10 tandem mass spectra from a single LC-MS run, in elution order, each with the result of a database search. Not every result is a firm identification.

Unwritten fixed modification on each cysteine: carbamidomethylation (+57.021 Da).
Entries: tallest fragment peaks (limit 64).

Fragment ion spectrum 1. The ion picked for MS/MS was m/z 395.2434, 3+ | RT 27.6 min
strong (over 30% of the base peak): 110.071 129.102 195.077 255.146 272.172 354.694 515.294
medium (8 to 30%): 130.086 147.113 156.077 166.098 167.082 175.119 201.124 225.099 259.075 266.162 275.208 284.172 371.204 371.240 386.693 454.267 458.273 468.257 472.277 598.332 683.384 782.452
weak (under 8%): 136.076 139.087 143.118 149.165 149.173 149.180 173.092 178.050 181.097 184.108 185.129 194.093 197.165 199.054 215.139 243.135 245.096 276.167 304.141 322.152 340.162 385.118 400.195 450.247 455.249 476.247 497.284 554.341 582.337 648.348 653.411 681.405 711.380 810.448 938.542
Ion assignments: no ion series assigned
Leading candidate: unassigned
Measured neutral mass: 1182.708 Da

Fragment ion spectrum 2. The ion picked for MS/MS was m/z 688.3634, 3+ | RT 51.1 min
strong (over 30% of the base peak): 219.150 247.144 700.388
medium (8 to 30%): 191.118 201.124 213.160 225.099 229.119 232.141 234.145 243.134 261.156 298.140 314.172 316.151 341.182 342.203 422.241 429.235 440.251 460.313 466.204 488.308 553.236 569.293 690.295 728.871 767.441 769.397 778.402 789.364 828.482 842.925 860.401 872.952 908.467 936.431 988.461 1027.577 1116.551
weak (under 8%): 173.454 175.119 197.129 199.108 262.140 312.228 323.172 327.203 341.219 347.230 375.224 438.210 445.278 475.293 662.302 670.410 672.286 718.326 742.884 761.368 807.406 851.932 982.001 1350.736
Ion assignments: no ion series assigned
Leading candidate: unknown
Measured neutral mass: 2062.068 Da

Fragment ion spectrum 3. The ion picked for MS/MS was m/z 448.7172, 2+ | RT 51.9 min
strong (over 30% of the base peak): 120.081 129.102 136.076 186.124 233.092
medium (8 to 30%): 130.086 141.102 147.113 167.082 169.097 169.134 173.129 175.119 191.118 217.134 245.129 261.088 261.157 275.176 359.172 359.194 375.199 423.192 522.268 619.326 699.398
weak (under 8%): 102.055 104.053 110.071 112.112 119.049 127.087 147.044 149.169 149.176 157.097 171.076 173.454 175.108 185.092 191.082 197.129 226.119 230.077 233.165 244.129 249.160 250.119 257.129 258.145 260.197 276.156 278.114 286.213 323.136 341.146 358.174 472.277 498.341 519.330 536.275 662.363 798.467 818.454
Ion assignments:
120.081	imm F
129.102	y1-H2O
130.086	y1-NH3
136.076	imm Y
147.113	y1
244.129	y2-NH3
250.119	a2
261.088	b2-NH3
261.157	y2
278.114	b2
358.174	y3-NH3
359.172	internal NPF
375.199	y3
522.268	y4
619.326	y5
Leading candidate: YNPFNNK [high]
PTMs: none
Calculated mass: 895.4188 Da
Explained intensity: 45%
Bonds covered: 5 of 6
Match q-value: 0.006
Species: Fusobacterium nucleatum
Measured neutral mass: 895.420 Da

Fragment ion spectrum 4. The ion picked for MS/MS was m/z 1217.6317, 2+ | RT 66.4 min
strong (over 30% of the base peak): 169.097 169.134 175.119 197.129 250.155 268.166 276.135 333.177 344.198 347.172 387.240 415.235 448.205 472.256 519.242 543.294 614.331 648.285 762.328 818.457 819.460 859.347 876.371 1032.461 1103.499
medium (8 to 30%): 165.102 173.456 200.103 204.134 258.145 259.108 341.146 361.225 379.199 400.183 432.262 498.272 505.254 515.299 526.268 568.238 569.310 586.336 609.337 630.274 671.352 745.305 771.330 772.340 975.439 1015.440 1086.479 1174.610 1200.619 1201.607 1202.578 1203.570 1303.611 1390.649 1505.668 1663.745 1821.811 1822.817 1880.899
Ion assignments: no ion series assigned
Leading candidate: none found
Measured neutral mass: 2433.249 Da

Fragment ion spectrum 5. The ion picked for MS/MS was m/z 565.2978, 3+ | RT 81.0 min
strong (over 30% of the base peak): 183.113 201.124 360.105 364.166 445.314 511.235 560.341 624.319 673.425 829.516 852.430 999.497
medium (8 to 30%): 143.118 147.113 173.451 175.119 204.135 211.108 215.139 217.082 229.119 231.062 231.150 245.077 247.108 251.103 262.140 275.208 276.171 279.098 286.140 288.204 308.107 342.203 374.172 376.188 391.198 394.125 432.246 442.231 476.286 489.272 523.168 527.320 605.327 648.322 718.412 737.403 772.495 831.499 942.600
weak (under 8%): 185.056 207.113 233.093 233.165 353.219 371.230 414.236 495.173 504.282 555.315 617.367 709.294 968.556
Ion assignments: no ion series assigned
Leading candidate: not identified
Measured neutral mass: 1692.872 Da

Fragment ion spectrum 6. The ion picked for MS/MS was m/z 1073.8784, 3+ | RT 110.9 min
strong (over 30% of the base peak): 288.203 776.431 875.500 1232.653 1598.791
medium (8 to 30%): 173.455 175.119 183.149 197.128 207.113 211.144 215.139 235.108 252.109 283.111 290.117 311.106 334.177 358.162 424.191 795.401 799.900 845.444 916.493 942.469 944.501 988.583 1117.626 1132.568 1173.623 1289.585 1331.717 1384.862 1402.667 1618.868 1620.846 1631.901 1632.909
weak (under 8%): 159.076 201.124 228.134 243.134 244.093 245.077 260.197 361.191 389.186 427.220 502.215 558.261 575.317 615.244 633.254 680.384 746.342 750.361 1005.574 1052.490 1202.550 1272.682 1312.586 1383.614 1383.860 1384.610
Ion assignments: no ion series assigned
Leading candidate: unknown
Measured neutral mass: 3218.613 Da

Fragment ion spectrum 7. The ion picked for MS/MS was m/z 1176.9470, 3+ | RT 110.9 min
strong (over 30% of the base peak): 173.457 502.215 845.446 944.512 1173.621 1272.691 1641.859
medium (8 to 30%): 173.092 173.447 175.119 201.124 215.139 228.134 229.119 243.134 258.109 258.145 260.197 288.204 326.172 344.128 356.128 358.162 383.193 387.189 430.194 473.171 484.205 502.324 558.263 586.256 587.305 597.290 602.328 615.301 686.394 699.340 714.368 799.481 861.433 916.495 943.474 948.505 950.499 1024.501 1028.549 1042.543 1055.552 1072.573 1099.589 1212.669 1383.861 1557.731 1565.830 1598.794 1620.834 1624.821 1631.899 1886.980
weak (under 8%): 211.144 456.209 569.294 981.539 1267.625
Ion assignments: no ion series assigned
Leading candidate: none found
Measured neutral mass: 3527.819 Da

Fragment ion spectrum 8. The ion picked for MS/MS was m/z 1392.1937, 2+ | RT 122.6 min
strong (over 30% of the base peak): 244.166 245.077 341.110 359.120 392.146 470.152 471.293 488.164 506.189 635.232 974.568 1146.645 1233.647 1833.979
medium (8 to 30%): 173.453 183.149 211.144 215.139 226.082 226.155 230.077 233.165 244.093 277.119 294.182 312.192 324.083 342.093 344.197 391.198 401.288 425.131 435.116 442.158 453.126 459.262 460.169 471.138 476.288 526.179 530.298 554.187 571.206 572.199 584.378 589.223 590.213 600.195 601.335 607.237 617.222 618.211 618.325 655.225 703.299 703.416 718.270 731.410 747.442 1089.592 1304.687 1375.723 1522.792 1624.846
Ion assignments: no ion series assigned
Leading candidate: unassigned
Measured neutral mass: 2782.373 Da

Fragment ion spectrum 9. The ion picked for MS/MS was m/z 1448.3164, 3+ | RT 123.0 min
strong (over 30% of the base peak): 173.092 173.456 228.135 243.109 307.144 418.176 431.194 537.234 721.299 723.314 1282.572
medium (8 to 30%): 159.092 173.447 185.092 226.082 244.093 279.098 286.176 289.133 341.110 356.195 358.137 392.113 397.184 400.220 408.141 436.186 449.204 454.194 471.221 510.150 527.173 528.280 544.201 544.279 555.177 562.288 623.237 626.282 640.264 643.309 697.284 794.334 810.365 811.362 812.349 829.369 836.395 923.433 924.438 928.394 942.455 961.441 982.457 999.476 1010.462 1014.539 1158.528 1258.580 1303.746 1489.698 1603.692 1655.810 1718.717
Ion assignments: no ion series assigned
Leading candidate: no reliable match
Measured neutral mass: 4341.927 Da

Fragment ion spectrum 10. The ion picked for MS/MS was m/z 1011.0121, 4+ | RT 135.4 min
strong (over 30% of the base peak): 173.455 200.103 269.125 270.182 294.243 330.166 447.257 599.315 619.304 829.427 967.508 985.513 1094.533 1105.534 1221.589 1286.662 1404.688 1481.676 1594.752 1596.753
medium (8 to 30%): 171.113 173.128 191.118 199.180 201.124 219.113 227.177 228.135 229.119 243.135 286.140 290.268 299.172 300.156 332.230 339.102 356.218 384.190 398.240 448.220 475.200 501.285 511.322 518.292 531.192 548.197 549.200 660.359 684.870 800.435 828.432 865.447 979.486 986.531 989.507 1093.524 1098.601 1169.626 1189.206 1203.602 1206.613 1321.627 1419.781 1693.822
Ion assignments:
270.182	b3
332.230	y3
511.322	b6
800.435	b9
967.508	b12-H2O
985.513	b12
1098.601	b13
1169.626	b14
Leading candidate: VGIIGAGTMGAGIAQAFAQTEGFTVVLCDINNEFAANGKK [low]
Measured neutral mass: 4040.019 Da

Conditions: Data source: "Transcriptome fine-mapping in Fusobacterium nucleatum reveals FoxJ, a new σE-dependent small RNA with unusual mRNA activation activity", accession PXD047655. Biological source: Fusobacterium nucleatum subsp. nucleatum ATCC 23726. Conditions of this sample: strain: ATCC 23726; material: cells; genome: NZ_CP028109.1. Proteins were subjected to digestion with trypsin. Fragment spectra were generated by HCD and measured on Orbitrap Fusion.